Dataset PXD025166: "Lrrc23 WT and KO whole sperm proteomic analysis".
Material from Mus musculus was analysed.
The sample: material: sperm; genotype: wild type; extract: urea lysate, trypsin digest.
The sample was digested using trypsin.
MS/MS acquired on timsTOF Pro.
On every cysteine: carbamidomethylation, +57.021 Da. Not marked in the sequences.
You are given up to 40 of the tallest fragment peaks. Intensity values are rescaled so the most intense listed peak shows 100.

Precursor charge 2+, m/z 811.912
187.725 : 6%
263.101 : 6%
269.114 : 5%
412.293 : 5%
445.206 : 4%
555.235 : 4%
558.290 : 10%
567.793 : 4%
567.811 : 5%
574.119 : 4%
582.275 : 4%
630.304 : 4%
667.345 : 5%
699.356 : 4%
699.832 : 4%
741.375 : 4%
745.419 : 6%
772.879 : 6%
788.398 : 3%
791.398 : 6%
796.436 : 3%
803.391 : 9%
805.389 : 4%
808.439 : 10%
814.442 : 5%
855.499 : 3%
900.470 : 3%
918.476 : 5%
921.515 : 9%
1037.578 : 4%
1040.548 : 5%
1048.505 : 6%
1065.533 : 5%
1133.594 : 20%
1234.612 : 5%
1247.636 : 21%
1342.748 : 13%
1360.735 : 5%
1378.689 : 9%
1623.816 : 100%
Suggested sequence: FDLNPDLHLPAENK
ID confidence: probable, 90%
Other possibilities: none
Mods: none
Chemical formula: C73H111N19O23
Share of listed intensity explained: 31%
Backbone bonds with an ion: 6 of 13
Species: Mus musculus
Measured neutral mass: 1621.809 Da
Order taken from the database: F1-D2, P5-D6, H8-L9, P10-K14
Peak annotations:
- 263.10: b2
- 558.29: y5
- 791.40: y7-NH3
- 803.39: parent-NH3^2
- 808.44: y7
- 921.52: y8
- 1048.51: b9-NH3
- 1065.53: b9
- 1133.59: y10
- 1247.64: y11
- 1360.74: y12